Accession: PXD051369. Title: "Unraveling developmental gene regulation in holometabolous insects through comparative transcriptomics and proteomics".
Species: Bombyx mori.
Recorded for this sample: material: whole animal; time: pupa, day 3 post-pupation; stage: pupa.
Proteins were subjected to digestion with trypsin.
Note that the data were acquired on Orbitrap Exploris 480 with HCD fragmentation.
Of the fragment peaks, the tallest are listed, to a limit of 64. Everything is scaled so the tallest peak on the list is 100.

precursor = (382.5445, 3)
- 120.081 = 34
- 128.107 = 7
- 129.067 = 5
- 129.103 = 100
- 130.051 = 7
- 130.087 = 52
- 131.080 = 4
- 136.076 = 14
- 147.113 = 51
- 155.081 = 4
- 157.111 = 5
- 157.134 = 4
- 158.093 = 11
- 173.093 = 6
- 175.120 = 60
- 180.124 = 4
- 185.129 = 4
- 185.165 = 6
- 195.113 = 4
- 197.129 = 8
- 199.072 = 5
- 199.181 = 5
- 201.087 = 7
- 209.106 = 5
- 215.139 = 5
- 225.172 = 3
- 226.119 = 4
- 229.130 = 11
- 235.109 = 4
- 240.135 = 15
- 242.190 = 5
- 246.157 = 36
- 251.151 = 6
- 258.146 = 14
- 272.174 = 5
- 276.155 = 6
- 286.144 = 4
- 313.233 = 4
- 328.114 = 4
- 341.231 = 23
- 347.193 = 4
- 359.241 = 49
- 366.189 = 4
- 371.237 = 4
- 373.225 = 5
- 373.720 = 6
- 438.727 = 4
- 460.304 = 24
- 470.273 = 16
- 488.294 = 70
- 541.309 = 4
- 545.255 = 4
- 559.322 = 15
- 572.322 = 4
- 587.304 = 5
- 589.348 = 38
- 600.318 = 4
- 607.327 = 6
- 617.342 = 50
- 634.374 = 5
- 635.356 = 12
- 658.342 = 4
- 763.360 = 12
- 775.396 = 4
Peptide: LKESEAELAR, 99%
Calculated mass: 1144.6088 Da | Backbone bonds with an ion: 7 of 9 | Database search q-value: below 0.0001 | Order taken from the database: L1-K2, S4-E5
Interpreted peaks:
mz,ion
157.111,y1-18
158.093,y1-17
175.120,y1
180.124,y3^2+
229.130,y2-17
242.190,b2
246.157,y2
341.231,y3-18
359.241,y3
470.273,y4-18
541.309,y5-18
559.322,y5
587.304,b5
658.342,b6
775.396,y7